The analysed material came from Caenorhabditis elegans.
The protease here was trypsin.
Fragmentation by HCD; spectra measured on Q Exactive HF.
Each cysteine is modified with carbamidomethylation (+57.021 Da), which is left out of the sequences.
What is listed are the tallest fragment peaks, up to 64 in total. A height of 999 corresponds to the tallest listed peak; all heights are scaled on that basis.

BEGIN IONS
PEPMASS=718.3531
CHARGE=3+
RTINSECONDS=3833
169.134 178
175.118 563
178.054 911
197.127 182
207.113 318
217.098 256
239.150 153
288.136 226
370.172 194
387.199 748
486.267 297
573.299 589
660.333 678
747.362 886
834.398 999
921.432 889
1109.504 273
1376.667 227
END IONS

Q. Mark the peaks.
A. 175.118 -> y1, 387.199 -> y3, 486.267 -> y4, 573.299 -> y5, 660.333 -> y6, 747.362 -> y7, 834.398 -> y8, 921.432 -> y9, 1109.504 -> y11, 1376.667 -> y14, 370.172 -> y3-NH3, 217.098 -> b2-H2O, 288.136 -> b3-H2O, 207.113 -> a2, 169.134 -> int. PV-CO, 197.127 -> int. PV

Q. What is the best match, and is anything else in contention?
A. FSASQQKPVASTSSSSSVPDR
Certainty: 99%

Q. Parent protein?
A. Small ribosomal subunit protein uS2m (mrps-2, O17004), residues 19 to 39.

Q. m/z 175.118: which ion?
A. The ion y1 gives the peak at m/z 175.118; it corresponds to the last residue (R), charge 1+.